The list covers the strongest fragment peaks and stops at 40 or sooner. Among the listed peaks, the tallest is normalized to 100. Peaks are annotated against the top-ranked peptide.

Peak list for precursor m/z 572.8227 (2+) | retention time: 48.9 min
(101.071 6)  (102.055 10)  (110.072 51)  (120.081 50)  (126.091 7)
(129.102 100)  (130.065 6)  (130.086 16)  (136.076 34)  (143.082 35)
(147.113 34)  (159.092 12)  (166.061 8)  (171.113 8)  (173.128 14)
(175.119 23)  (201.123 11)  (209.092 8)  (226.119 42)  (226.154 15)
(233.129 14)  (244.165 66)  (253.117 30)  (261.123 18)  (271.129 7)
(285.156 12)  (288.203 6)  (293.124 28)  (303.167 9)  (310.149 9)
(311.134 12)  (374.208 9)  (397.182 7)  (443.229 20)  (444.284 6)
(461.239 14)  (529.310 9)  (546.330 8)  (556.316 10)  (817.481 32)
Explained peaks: 129.102 [y1-H2O], 130.086 [y1-NH3], 136.076 [Imm-Y], 147.113 [y1], 226.154 [y2-H2O], 244.165 [y2], 310.149 [b3-H2O], 311.134 [b3-NH3], 374.208 [PYI internal], 444.284 [y4], 461.239 [PYIS internal], 817.481 [y7]
Putative IDs:
1) (fo)-GNKPYISLPK - very weak
2) GNK(fo)PYISLPK - very weak
Same sequence; the site is what is uncertain.
Measured neutral mass: 1143.631 Da

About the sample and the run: Sample from Drosophila melanogaster. Proteins were cut into peptides with trypsin. Acquisition details: instrument Q Exactive, fragmentation HCD.